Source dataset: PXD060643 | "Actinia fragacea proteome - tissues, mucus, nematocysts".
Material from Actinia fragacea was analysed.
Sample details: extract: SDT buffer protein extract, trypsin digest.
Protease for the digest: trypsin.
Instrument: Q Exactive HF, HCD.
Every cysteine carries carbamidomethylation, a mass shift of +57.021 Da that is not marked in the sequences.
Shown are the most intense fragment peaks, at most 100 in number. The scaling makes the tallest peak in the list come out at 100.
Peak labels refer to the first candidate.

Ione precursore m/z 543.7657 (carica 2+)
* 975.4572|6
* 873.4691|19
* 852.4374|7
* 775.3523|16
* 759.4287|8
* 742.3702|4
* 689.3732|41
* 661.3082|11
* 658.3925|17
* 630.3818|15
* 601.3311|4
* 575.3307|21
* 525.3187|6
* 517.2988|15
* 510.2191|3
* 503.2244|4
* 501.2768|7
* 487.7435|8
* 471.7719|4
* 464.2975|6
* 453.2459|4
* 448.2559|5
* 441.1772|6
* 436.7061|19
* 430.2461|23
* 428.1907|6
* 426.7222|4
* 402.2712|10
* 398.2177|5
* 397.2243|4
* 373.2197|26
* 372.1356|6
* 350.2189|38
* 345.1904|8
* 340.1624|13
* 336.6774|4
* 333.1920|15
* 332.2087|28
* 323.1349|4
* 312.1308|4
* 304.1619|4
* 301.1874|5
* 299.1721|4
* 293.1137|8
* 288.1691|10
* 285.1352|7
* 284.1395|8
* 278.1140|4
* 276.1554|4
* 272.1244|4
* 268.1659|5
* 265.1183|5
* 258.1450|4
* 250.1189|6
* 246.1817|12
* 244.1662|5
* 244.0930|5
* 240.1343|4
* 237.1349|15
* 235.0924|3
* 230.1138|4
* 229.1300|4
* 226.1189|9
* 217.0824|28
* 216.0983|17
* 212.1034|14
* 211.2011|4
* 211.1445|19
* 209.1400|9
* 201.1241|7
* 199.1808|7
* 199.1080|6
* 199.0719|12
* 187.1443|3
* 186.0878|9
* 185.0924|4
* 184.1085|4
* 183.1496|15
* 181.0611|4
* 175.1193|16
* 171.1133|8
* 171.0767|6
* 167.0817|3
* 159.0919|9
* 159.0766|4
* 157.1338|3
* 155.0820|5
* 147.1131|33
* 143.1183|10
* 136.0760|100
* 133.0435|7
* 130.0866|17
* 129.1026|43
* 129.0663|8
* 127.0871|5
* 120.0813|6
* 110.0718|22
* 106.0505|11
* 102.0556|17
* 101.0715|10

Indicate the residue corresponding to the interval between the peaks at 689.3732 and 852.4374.
The distance between the peaks is 163.0642, which fits the residue mass of tyrosine (Y), 163.0633.

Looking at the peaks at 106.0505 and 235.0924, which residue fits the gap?
They sit 129.0419 apart, and that matches glutamate (E) (residue mass 129.0426).

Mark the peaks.
| m/z | ion |
|---|---|
| 106.0505 | y1 |
| 235.0924 | y2 |
| 237.1349 | b2 |
| 350.2189 | b3 |
| 575.3307 | b5 |
| 288.1691 | b5++ |
| 689.3732 | b6 |
| 345.1904 | b6++ |
| 852.4374 | b7 |
| 426.7222 | b7++ |
| 217.0824 | y2-H2O |
| 332.2087 | b3-H2O |
| 336.6774 | b6-NH3++ |
| 209.1400 | a2 |
| 340.1624 | PQN internal |
| 453.2459 | LPQN internal |
| 503.2244 | PQNY internal |
| 101.0715 | immonium Q |
| 102.0556 | immonium E |
| 110.0718 | immonium H |
| 136.0760 | immonium Y |

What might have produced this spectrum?
HVLPQNYES
Confidence: 98%

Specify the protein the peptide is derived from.
Gelsolin-like protein 1 (LOC116300248, A0A6P8IA26, Actinia tenebrosa), residues 159 to 167.

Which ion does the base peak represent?
m/z 136.0760 corresponds to immonium Y, i.e. the immonium ion of tyrosine.